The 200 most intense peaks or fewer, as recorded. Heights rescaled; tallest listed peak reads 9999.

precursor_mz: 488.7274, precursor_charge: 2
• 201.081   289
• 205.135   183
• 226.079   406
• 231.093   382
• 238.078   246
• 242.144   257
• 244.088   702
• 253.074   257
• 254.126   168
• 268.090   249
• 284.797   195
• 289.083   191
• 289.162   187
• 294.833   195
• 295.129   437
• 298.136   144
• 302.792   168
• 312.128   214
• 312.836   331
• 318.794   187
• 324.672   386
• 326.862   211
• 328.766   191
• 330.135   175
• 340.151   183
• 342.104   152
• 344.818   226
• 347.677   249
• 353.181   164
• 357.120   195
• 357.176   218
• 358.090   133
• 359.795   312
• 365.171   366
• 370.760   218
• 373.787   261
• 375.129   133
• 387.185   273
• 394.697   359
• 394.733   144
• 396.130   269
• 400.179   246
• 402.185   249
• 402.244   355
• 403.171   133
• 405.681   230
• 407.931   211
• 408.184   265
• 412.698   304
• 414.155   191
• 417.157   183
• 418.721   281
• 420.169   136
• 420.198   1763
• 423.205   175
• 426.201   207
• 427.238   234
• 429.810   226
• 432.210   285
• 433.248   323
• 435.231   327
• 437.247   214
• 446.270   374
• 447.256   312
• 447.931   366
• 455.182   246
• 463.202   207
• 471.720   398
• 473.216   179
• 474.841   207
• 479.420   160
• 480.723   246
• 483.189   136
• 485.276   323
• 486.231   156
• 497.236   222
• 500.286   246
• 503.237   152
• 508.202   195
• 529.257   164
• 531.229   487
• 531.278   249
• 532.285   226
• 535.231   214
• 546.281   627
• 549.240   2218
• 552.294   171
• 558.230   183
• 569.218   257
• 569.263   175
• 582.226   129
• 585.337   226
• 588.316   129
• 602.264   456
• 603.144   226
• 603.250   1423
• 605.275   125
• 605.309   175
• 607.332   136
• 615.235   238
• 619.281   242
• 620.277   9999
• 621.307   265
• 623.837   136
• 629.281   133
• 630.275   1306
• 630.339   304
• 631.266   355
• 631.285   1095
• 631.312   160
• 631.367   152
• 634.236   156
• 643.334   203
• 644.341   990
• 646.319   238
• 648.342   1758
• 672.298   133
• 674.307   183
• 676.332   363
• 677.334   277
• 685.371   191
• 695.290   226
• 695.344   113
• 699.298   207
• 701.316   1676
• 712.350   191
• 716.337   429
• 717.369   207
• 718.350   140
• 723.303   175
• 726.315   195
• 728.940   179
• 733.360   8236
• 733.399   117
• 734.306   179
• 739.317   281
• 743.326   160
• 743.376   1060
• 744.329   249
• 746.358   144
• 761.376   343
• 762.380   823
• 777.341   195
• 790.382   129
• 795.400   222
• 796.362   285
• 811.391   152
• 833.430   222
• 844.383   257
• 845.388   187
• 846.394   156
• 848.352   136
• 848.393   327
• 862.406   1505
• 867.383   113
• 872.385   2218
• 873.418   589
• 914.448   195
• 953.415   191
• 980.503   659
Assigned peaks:
y2+ +NR: 289.162
y3+ +M: 420.198
y4+ +E: 549.240
y5+ +A: 620.277
y6+ +I: 733.360
y7+ +E: 862.406
b2+ +NE: 244.088
b3+ +I: 357.176
y3-NH3+: 403.171
y4-H2O+: 531.229
y5-H2O+: 602.264
y5-NH3+: 603.250
y6-NH3+: 716.337
y7-H2O+: 844.383
b2-H2O+: 226.079
b3-NH3+: 340.151
internal EMN-H2O: 357.120
internal EMN: 375.129
y7-H2O+ iso1: 845.388
y7-H2O+ iso2: 846.394
Peptide matches:
#1 NEIAEMNR [99%]
Mods: none | Formula: C38H65N13O15S | Backbone bonds with an ion: 6 of 7 | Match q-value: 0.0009 | Protein's organism: Mus musculus | Measured neutral mass: 975.440 Da

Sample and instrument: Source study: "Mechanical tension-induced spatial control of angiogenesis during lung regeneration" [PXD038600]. The sample derives from Mus musculus. Decellularized lung ECM solubilized in SDS/Tris/DTT, sonicated, cleaned by stacking gel, 200 µg protein reduced, alkylated, trypsin-digested, C18-desalted; LC-MS/MS on Q Exactive HF. The sample: strain: C57BL/6; material: lung; extract: extracellular matrix. Cleaved with trypsin. Mass spectrometer: Q Exactive HF.